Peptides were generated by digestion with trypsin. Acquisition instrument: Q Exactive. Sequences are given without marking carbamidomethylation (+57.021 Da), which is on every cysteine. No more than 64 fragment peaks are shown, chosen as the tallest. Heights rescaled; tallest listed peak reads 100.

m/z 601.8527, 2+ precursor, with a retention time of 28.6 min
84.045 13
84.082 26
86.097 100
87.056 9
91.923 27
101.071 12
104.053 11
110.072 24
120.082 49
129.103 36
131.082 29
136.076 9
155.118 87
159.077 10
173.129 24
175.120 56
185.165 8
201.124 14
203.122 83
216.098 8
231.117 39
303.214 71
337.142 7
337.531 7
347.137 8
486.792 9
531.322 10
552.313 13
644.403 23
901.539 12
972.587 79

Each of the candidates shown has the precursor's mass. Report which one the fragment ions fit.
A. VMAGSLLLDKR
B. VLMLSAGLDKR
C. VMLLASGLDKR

A, that is, VMAGSLLLDKR. Number of matched b and y ions: 9 for A, 4 for B and 7 for C.

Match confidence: very high, 99%
Explained peaks: 86.10 (imm. L/I) | 203.12 (a2) | 972.59 (y9) | 303.21 (y2) | 175.12 (y1) | 231.12 (b2) | 84.08 (imm. K-NH3) | 173.13 (int SL-CO) | 644.40 (y5) | 201.12 (int SL) | 552.31 (y10++) | 901.54 (y8) | 104.05 (imm. M) | 531.32 (y4) | 486.79 (y9++) | 216.10 (int AGS) | 347.14 (int MAGS)